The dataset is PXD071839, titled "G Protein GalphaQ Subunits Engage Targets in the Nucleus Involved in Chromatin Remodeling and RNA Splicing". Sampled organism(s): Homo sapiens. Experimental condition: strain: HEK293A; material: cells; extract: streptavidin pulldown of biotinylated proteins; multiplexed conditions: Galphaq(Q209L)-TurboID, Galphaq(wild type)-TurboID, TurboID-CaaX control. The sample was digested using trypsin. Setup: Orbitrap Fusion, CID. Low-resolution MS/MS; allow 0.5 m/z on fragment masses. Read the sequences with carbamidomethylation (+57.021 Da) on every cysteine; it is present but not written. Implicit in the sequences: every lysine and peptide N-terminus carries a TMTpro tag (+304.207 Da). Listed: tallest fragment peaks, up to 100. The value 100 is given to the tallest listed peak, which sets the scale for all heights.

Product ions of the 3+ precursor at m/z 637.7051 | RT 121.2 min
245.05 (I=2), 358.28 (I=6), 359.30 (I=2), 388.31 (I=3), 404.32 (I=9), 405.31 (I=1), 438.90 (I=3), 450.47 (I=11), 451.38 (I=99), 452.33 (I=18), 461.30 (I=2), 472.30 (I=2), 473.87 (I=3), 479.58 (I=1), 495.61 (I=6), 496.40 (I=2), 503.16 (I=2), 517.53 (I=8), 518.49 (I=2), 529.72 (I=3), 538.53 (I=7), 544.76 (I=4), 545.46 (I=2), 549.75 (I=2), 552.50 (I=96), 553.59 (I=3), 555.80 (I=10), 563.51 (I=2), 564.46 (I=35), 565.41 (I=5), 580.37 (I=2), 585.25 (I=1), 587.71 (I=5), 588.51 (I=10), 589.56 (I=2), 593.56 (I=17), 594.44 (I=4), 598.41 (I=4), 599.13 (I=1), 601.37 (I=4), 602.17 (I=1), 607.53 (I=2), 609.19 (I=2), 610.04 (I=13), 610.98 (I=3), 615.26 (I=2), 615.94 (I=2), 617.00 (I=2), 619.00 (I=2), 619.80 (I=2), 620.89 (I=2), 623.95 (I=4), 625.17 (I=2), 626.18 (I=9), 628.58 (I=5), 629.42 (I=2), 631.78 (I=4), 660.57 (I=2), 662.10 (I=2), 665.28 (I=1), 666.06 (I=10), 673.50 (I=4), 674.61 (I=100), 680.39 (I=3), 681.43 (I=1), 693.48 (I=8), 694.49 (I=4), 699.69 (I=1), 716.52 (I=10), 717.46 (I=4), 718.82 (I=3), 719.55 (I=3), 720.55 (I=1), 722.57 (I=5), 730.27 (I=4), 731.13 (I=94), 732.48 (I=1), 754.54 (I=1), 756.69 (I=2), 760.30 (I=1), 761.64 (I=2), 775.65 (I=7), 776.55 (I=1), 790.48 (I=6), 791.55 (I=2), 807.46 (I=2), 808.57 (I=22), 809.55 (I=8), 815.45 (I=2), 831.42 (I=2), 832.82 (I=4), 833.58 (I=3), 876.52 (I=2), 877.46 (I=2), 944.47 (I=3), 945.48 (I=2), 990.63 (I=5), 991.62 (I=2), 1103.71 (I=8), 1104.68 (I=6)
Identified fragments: 674.61 b9²⁺ | 451.38 y1 | 552.50 b7²⁺ | 731.13 b10²⁺ | 564.46 y2 | 808.57 y4 | 452.33 y1 13C | 610.04 b8²⁺ | 588.51 b3 | 716.52 b4 | 404.32 b1 | 517.53 b2 | 693.48 y3 | 1103.71 b7 | 809.55 y4 13C | 1104.68 b7 13C | 790.48 y4-H2O | 565.41 y2 13C | 990.63 b6 | 694.49 y3 13C | 717.46 b4 13C | 598.41 y7²⁺ | 438.90 b5²⁺ | 876.52 b5 | 589.56 b3 13C | 991.62 b6 13C | 877.46 b5 13C | 405.31 b1 13C
Proposed sequence: VLAQCNIDELK
Reliability: 99%
Modified residues: only the fixed ones; Molecular formula: C71[13C]14H145N17[15N]4O25S; Calculated monoisotopic mass: 1910.0792 Da; Precursor mass error: +7.4 ppm; Matched intensity: 71%; Cleavages seen: 10 of 10; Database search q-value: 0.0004; Source protein: Kinase D-interacting substrate of 220 kDa (KIDINS220, Q9ULH0); Residues: 1246-1256; Species: Homo sapiens; Order not fixed by the main ion series: none